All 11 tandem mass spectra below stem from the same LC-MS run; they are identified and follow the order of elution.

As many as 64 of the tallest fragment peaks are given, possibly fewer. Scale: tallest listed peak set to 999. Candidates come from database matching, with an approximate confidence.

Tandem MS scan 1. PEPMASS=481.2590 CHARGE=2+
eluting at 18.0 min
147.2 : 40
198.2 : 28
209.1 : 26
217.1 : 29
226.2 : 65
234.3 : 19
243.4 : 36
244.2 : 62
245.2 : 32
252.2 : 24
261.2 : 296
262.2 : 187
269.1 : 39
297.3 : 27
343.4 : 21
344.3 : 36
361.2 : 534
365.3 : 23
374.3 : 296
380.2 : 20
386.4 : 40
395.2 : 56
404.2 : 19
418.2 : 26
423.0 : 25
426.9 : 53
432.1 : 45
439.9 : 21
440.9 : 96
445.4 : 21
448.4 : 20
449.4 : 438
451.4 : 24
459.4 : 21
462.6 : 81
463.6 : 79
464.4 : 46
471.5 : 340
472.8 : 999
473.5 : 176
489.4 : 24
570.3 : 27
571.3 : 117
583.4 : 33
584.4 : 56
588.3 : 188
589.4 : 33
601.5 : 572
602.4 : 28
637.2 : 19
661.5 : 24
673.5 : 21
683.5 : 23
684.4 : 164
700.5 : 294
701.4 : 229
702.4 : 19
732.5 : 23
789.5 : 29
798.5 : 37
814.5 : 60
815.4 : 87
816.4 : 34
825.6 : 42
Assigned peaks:
y5+: 601.5
b3+: 361.2
y3+: 374.3
y2+: 261.2
y6+: 700.5
b5+: 588.3
y4+: 473.5
b6-NH3+: 684.4
b5-NH3+: 571.3
b7+: 815.4
y7+: 814.5
y5-NH3+: 584.4
y1+: 147.2
b7-NH3+: 798.5
b3-NH3+: 344.3
b7+ isotope: 816.4
y5-H2O+: 583.4
b5+ isotope: 589.4
y5+ isotope: 602.4
b5-H2O+: 570.3
b4+: 489.4
Putative IDs: {"M[Oxidation]NVQVINK": 0.99}
Calculated monoisotopic mass: 960.5063 Da | Bonds covered: 7 of 7 | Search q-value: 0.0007 | Species: Bacteroides thetaiotaomicron | Stretches of unproven order: none

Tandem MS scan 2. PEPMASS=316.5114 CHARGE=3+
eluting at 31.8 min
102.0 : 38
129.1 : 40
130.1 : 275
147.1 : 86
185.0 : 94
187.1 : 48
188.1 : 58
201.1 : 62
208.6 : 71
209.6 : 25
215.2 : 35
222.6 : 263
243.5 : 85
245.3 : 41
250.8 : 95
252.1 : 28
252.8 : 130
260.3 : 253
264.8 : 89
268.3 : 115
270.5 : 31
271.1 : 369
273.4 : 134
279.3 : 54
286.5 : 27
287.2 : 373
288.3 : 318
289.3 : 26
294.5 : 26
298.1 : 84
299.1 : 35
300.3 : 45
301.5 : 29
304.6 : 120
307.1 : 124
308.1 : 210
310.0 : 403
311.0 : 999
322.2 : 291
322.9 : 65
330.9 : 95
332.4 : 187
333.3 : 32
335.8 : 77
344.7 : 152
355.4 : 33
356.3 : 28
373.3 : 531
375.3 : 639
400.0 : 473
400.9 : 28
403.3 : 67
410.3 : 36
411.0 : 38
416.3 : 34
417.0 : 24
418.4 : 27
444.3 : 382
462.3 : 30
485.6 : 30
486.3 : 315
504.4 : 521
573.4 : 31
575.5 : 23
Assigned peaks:
y3+: 375.3
b3+: 373.3
y4+: 504.4
b4+: 444.3
b5++: 287.2
b4++: 222.6
y2+: 260.3
y6++ or b6++: 344.7
y4++: 252.8
y1+: 147.1
y7++: 410.3
b5+: 573.4
Putative IDs: {"KMLAEDLK": 0.99}
Calculated monoisotopic mass: 946.5158 Da | Bonds covered: 6 of 7 | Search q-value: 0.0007 | Species: Bacteroides thetaiotaomicron | Stretches of unproven order: M2-L3

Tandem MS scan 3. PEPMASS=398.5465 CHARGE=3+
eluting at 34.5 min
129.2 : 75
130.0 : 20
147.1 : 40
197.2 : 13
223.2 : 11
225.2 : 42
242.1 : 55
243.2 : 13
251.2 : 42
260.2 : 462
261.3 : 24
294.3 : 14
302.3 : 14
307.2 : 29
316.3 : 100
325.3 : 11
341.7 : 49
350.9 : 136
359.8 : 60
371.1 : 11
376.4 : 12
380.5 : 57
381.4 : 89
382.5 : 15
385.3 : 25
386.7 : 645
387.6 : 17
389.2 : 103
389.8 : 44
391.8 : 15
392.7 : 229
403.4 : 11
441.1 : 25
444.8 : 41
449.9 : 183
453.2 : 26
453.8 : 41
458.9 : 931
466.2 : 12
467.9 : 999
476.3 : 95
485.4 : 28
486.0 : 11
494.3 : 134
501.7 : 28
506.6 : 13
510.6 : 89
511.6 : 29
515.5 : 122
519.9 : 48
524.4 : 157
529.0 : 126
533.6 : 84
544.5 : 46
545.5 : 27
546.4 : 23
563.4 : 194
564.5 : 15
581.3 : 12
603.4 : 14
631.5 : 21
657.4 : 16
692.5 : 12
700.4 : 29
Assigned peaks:
b9++: 467.9
b9-H2O++: 458.9
y2+: 260.2
precursor-H2O+++: 392.7
y5+: 563.4
b10++: 524.4
y6++ or b7-H2O++: 350.9
b5+: 494.3
y10++: 529.0
b10-H2O++: 515.5
y3+: 389.2
b6++: 316.3
y4+: 476.3
y1-H2O+: 129.2
b7++: 359.8
b2+: 225.2
y1+: 147.1
y9++: 485.4
b6+: 631.5
y5+ isotope: 564.5
Putative IDs: {"HSGVIHSSELK": 0.99}
Calculated monoisotopic mass: 1192.6200 Da | Bonds covered: 8 of 10 | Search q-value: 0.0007 | Stretches of unproven order: G3-I5

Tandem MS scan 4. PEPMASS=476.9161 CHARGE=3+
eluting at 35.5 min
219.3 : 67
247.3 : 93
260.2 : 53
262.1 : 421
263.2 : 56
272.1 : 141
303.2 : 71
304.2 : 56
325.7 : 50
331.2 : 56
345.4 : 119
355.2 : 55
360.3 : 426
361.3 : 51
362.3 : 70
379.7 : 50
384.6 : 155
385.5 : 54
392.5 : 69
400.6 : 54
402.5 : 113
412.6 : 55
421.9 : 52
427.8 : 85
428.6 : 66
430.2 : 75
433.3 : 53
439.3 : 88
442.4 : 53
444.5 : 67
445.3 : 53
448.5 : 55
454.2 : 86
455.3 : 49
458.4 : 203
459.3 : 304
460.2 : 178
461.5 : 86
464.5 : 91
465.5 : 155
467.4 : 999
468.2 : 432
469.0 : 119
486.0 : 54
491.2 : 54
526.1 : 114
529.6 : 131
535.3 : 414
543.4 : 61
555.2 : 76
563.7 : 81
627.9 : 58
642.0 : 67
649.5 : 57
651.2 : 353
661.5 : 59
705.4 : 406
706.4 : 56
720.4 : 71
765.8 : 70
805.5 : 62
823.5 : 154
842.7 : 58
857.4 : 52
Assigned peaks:
y4+: 360.3
b10++: 535.3
y5+: 459.3
y8++: 384.6
b11++: 563.7
y3+: 303.2
b8+: 857.4
y4+ isotope: 361.3
b7++: 379.7
Putative IDs: {"RGDMNSPVLVGGAR": 0.99}
Calculated monoisotopic mass: 1427.7303 Da | Bonds covered: 6 of 13 | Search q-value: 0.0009 | Species: Bacteroides thetaiotaomicron | Stretches of unproven order: R1-S6, G12-R14

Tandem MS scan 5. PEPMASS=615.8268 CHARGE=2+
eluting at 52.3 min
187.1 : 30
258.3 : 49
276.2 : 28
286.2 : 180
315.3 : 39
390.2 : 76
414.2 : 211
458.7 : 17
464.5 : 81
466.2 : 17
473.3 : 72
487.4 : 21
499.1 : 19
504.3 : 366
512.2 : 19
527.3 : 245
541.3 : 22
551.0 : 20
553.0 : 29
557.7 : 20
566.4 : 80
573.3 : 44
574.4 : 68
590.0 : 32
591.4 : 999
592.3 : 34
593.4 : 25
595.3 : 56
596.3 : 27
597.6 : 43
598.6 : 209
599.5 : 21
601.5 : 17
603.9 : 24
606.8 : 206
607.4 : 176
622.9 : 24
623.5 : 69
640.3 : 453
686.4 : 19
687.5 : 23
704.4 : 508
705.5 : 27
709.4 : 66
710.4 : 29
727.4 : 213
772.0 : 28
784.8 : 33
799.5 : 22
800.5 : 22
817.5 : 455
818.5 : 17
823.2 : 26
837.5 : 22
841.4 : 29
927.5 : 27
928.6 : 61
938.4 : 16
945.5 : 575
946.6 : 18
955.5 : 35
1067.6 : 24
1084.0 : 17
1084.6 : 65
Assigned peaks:
y5+: 591.4
y8+: 945.5
y6+: 704.4
y7+: 817.5
b5+: 640.3
y4+: 504.3
b4+: 527.3
b6+: 727.4
b3+: 414.2
precursor-H2O++: 606.8
b2+: 286.2
y8-H2O++: 464.5
y9++: 566.4
y3+: 390.2
y8++: 473.3
b5-NH3+: 623.5
b6-H2O+: 709.4
b9+: 1084.6
y8-NH3+: 928.6
y5-H2O+: 573.3
b8+: 955.5
y5+ isotope: 592.3
b7+: 841.4
y2+: 276.2
y6+ isotope: 705.5
b9-NH3+: 1067.6
y7-H2O+: 799.5
y6-H2O+: 686.4
y8+ isotope: 946.6
y7+ isotope: 818.5
Putative IDs: {"VWQLLSNNEK": 0.99}
Calculated monoisotopic mass: 1229.6404 Da | Bonds covered: 9 of 9 | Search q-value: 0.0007 | Stretches of unproven order: none

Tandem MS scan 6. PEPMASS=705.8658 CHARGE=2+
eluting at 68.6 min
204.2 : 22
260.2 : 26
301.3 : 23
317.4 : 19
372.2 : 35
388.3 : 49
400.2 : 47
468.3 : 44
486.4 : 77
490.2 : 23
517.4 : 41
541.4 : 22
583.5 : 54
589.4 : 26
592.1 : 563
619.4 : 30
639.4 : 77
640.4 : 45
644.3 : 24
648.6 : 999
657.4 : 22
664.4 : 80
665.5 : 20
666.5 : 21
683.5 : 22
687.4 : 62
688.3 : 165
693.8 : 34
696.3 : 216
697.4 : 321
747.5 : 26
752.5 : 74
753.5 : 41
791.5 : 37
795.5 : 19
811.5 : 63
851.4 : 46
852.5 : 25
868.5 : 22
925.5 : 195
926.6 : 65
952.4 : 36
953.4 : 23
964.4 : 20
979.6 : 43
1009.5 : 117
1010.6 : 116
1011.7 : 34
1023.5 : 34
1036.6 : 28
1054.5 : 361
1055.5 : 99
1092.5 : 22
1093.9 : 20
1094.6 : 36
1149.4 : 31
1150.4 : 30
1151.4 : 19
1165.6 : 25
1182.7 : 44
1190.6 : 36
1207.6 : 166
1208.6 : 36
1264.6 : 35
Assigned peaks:
y11++: 648.6
y10++: 592.1
y9+: 1054.5
precursor-H2O++: 697.4
y8+: 925.5
b10+: 1207.6
y9+ isotope: 1055.5
y6+: 664.4
b4+: 486.4
y8+ isotope: 926.6
y7+: 811.5
y4+: 388.3
b4-H2O+: 468.3
y10+: 1182.7
y5+: 517.4
b10-NH3+: 1190.6
b9+: 1094.6
b10+ isotope: 1208.6
b11+: 1264.6
b8+: 1023.5
y9-H2O+: 1036.6
b6+: 747.5
y10-NH3+: 1165.6
y2+: 204.2
y6+ isotope: 665.5
y3+: 317.4
Putative IDs: {"DLKENFFEAIGK": 0.99}
Calculated monoisotopic mass: 1409.7191 Da | Bonds covered: 11 of 11 | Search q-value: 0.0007 | Stretches of unproven order: none

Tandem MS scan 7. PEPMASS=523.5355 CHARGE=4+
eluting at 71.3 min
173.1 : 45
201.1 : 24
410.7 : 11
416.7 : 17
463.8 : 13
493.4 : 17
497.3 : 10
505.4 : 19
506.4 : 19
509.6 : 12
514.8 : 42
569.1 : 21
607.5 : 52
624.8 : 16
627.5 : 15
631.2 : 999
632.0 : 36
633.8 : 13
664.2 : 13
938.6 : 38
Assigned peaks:
y17+++: 631.2
y16+++: 607.5
a2+: 173.1
y8+: 938.6
b2+: 201.1
Putative IDs: {"TVADSHNIDTVPAFLLLHK": 0.90}
Calculated monoisotopic mass: 2090.1160 Da | Bonds covered: 3 of 18 | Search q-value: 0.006 | Stretches of unproven order: T1-V2, D4-V11, P12-K19

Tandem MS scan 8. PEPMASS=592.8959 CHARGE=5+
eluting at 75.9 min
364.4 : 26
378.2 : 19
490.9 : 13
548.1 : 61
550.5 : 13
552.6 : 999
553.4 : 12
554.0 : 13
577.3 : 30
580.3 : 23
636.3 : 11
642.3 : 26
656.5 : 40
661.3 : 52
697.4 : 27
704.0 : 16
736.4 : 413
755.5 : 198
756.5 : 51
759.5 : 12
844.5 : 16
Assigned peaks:
b20+++ or y19+++: 736.4
b7+: 755.5
y17+++: 661.3
b7+ isotope: 756.5
b6+: 656.5
y16+++: 642.3
y15+++: 580.3
Putative IDs: {"VDKVDVVPQGWGSPTEVFEHALEHER": 0.90}
Calculated monoisotopic mass: 2959.4464 Da | Bonds covered: 5 of 25 | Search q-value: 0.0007 | Species: Bacteroides thetaiotaomicron | Stretches of unproven order: V1-V6, P8-Q9, G12-R26

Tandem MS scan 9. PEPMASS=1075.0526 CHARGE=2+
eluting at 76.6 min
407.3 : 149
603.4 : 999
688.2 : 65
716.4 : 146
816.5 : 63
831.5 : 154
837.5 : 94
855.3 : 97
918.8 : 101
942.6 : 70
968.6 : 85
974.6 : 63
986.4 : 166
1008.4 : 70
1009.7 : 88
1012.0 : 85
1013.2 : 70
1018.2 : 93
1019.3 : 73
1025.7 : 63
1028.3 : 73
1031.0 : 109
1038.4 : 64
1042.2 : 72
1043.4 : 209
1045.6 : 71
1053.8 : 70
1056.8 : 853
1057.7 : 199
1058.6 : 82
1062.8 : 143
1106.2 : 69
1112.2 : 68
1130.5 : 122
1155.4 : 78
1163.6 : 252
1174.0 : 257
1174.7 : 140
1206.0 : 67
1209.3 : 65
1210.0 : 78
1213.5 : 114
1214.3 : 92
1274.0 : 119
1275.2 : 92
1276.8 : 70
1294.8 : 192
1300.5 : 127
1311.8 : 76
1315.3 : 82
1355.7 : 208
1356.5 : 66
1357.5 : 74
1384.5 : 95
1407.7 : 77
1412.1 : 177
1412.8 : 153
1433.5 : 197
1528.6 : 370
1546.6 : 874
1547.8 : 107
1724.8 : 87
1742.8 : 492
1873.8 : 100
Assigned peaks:
y5+: 603.4
b15+: 1546.6
b17+: 1742.8
b15-H2O+: 1528.6
y11+: 1163.6
b10+: 1043.4
b14+: 1433.5
y12+: 1294.8
b9+: 986.4
y7+: 831.5
y3+: 407.3
y6+: 716.4
b13-H2O+: 1300.5
b11+: 1130.5
b12-H2O+: 1213.5
b15+ isotope: 1547.8
b18+: 1873.8
b8+: 855.3
b8-H2O+: 837.5
y19++: 1009.7
b17-H2O+: 1724.8
b9-H2O+: 968.6
y13+: 1407.7
b10-H2O+: 1025.7
Putative IDs: {"MTPIVSIIMGSTSDLPVMEK": 0.99}
Calculated monoisotopic mass: 2148.0880 Da | Bonds covered: 11 of 19 | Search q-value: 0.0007 | Species: Bacteroides thetaiotaomicron | Stretches of unproven order: T2-I7, T12-S13, P16-V17, E19-K20

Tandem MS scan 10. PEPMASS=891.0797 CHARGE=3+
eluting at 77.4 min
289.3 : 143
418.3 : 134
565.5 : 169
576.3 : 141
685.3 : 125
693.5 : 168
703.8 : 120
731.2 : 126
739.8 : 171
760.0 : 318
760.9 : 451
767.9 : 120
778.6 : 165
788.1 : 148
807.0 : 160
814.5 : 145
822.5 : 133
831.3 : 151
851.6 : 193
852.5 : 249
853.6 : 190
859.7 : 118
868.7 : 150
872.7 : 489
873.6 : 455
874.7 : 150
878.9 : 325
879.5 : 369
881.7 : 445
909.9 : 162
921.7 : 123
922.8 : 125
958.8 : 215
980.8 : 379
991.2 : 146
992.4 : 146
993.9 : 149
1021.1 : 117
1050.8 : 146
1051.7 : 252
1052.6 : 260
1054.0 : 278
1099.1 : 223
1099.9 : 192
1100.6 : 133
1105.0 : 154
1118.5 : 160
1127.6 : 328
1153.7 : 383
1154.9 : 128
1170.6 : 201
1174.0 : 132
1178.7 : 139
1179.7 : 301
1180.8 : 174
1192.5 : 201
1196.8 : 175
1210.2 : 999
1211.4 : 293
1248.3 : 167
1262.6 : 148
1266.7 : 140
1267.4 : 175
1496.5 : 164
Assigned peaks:
b10+ or y20-H2O++: 1153.7
b17-H2O++: 980.8
b19++: 1127.6
y13++: 760.0
b18++: 1054.0
b20++: 1192.5
b13-H2O++: 739.8
y6+: 693.5
b13+: 1496.5
b19-H2O++: 1118.5
y22++: 1262.6
y3+: 289.3
b11+: 1266.7
y4+: 418.3
b14++: 822.5
Putative IDs: {"FISTEEADM[Oxidation]ILTEFFSTQFEGGR": 0.90}
Calculated monoisotopic mass: 2670.2159 Da | Bonds covered: 9 of 22 | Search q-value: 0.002 | Species: Bacteroides thetaiotaomicron | Stretches of unproven order: I2-I10, T12-E13, F15-T17, G21-R23

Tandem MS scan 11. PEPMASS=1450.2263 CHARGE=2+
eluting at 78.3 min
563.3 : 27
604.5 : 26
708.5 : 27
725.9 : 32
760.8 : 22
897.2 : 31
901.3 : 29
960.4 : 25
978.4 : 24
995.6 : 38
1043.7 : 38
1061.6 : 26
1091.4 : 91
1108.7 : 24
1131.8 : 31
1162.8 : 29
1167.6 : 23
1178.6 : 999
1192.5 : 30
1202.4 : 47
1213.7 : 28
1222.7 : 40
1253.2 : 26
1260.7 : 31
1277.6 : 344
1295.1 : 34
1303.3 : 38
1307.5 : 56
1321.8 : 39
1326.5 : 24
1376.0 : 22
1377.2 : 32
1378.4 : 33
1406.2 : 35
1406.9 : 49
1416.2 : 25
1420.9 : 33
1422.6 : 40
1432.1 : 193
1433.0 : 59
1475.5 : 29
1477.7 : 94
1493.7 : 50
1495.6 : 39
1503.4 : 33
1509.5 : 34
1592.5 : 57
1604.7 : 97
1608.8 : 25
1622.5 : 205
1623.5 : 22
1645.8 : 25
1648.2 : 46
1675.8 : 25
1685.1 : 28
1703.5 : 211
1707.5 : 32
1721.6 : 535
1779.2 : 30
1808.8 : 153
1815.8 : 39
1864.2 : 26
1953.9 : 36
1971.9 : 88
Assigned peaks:
y10+: 1178.6
b16+: 1721.6
y11+: 1277.6
b16-H2O+: 1703.5
b15+: 1622.5
y16+: 1808.8
b15-H2O+: 1604.7
y13+: 1477.7
b10+: 1091.4
y17+: 1971.9
b12+: 1307.5
b14+: 1493.7
b13+: 1422.6
y17-H2O+: 1953.9
y11-NH3+: 1260.7
b11+: 1192.5
b7-H2O+: 708.5
b15+ isotope: 1623.5
Putative IDs: {"IISLADIAMYTDDAEVPLYDVLEAMK": 0.90}
Calculated monoisotopic mass: 2898.4283 Da | Bonds covered: 8 of 25 | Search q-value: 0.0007 | Stretches of unproven order: I1-M9, P17-K26

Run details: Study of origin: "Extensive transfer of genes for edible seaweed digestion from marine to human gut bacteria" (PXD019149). Sample: Bacteroides thetaiotaomicron. Bacteroides thetaiotaomicron strain 3731 was grown on seaweed-derived carrageenan or galactose as the sole carbon source, in triplicate. Soluble, secreted and membrane proteomes were enriched and analysed by LC-MS/MS to find proteins used in seaweed polysaccharide degradation. The sample: strain: 3731. Protease: trypsin. Fragment spectra were generated by CID and measured on LTQ Orbitrap Classic. Fragment tolerance: 0.5 m/z.